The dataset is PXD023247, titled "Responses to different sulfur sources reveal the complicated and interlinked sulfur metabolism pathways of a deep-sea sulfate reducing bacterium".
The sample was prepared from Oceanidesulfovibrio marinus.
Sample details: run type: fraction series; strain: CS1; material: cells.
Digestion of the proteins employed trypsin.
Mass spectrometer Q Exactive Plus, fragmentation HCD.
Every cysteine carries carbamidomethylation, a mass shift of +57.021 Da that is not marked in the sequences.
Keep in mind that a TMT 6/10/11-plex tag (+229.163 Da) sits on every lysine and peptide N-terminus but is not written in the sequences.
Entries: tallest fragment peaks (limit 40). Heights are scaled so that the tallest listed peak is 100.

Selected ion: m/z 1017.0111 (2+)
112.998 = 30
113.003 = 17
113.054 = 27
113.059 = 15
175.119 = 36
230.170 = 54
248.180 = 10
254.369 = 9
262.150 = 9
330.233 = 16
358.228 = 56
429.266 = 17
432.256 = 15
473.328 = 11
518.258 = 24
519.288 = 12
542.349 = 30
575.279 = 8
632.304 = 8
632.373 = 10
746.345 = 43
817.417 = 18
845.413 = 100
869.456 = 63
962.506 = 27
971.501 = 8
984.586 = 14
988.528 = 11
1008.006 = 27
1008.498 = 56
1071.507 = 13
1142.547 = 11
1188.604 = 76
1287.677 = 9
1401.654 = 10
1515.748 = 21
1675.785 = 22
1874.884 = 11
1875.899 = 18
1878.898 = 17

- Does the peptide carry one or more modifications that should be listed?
  No modification to report.

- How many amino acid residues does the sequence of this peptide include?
  It has 17 residues.

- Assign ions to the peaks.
  845.413 = b6 | 1188.604 = y11 | 1008.498 = parent-NH3 2+ | 358.228 = b1 | 230.170 = intact tag | 746.345 = b5 | 175.119 = y1 | 962.506 = y9 | 1008.006 = parent-H2O 2+ | 518.258 = b2 | 1675.785 = y16 | 1515.748 = y15 | 817.417 = a6 | 330.233 = a1 | 432.256 = y4 | 1071.507 = b8 | 519.288 = y5 | 1142.547 = b9 | 632.373 = y6 | 1401.654 = b11 | 1287.677 = y12 | 262.150 = y2 | 575.279 = b3 | 632.304 = b4

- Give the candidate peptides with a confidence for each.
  {"QCGGNVPEACVISGLSR": "99%"}

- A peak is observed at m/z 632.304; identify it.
  m/z 632.304, ion b4, the first 4 residues (QCGG), charge 1+.